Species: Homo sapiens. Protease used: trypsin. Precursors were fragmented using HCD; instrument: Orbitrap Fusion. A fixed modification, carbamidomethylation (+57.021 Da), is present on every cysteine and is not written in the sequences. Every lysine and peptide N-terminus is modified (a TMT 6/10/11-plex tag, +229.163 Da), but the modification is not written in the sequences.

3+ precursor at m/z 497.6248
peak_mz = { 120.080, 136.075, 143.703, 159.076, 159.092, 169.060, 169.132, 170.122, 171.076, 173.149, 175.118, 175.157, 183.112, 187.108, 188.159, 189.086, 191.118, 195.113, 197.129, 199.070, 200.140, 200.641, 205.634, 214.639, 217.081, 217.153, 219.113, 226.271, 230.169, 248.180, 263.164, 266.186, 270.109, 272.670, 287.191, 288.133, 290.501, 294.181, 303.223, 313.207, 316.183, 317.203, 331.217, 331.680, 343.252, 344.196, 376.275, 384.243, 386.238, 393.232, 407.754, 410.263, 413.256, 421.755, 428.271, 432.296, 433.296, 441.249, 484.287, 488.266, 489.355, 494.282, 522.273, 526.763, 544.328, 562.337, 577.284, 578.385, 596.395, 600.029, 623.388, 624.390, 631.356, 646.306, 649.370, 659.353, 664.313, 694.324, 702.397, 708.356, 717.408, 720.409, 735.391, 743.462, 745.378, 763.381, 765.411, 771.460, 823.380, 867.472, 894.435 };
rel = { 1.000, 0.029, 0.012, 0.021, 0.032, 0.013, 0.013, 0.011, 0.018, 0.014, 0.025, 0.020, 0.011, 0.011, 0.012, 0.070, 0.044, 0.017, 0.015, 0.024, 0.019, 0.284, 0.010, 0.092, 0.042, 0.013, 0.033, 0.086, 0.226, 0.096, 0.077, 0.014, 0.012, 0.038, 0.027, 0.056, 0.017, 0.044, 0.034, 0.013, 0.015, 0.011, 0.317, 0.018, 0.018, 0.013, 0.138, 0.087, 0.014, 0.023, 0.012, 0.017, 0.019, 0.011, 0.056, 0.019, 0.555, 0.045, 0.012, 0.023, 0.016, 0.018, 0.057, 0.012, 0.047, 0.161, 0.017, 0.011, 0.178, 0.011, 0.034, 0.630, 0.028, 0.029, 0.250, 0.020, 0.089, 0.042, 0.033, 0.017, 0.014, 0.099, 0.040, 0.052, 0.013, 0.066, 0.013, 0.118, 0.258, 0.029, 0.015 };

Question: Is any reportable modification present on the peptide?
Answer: None to report.

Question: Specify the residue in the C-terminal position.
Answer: Lysine (K)

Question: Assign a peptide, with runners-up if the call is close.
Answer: TPPVFASEGK [near certain]

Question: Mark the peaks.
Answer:
120.080	imm(F)
624.390	b4
433.296	y2
331.217	b1
649.370	y4
230.169	whole tag
596.395	a4
562.337	y3
376.275	y1
771.460	b5
720.409	y5
189.086	int(SE-CO)
428.271	b2
743.462	a5
544.328	y3-H2O
441.249	int(PPVF)
191.118	int(FA-CO)
294.181	int(PPV)
217.081	int(SE)
272.670	y3-H2O^2
303.223	a1
702.397	y5-H2O
219.113	int(FA)
867.472	y6
631.356	y4-H2O
199.070	int(SE-H2O)
159.076	int(AS)
195.113	int(PP)
410.263	b2-H2O
197.129	int(PV)
316.183	y4-H2O^2
169.132	int(PV-CO)
217.153	y2^2
344.196	int(PVF)

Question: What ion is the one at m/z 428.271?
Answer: At m/z 428.271 the ion is b2, which denotes the first 2 residues (TP), charge 1+.